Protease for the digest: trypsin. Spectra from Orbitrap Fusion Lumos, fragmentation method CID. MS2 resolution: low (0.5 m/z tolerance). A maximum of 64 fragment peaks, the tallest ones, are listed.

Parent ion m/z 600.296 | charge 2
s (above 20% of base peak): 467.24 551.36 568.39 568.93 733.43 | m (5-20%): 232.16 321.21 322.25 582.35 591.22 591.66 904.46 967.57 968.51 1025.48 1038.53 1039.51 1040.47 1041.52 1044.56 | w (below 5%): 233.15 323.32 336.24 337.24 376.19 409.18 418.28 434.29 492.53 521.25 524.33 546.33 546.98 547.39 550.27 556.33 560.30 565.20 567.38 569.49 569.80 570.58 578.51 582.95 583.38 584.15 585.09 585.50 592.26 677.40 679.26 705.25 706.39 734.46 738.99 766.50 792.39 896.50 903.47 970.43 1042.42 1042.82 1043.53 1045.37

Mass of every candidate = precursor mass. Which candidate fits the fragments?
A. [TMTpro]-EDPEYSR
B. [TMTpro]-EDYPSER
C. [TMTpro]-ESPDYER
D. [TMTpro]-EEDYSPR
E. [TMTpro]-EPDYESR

C, namely [TMTpro]-ESPDYER.

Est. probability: 98%
Explained peaks: 434.29 b1, 467.24 y3, 521.25 b2, 565.20 y4-NH3, 582.35 y4, 591.22 precursor-H2O^2+, 679.26 y5, 733.43 b4, 734.46 b4 M+1, 766.50 y6, 896.50 b5, 1025.48 b6